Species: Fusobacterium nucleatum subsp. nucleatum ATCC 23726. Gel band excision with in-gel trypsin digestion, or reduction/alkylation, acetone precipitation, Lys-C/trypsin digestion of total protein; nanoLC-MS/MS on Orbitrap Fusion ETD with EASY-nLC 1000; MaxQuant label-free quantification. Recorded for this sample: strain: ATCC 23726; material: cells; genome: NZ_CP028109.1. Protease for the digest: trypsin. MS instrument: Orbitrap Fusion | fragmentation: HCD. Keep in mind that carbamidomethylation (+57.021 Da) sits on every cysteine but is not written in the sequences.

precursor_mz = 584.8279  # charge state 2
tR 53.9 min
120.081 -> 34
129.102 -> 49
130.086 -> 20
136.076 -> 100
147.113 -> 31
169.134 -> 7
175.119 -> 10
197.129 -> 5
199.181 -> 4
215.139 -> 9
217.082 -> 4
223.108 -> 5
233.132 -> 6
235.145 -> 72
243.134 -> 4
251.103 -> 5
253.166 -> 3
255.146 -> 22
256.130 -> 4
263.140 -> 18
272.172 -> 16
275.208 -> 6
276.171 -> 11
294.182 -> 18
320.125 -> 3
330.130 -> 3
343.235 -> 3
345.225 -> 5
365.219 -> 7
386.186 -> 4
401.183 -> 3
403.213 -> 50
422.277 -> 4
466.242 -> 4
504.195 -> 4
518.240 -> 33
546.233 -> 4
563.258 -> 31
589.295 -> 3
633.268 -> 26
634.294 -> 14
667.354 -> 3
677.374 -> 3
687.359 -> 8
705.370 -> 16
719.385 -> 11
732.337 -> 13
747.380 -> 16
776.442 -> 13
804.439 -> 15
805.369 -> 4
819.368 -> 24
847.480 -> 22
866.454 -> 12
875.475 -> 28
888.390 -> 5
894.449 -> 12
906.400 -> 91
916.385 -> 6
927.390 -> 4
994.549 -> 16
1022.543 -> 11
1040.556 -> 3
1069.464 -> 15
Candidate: IRNYGTVAFK 90%
Chemical formula: C54H85N15O14 | Mass error: +1.0 ppm | Intensity explained: 40% | Cleavages seen: 4 of 9 | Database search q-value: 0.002 | Source protein: Peptidase S8/S53 domain-containing protein (HMPREF0397_0469, D5RB84) | Neutral mass: 1167.641 Da | Order not shown by the fragments: I1-T6
Identified fragments: 136.076 imm(Y), 129.102 y1-H2O, 120.081 imm(F), 147.113 y1, 875.475 b8, 847.480 a8, 130.086 y1-NH3, 294.182 y2, 994.549 a9, 705.370 b6, 804.439 b7, 776.442 a7, 1022.543 b9, 276.171 y2-H2O, 687.359 b6-H2O, 365.219 y3, 677.374 a6, 253.166 b2-NH3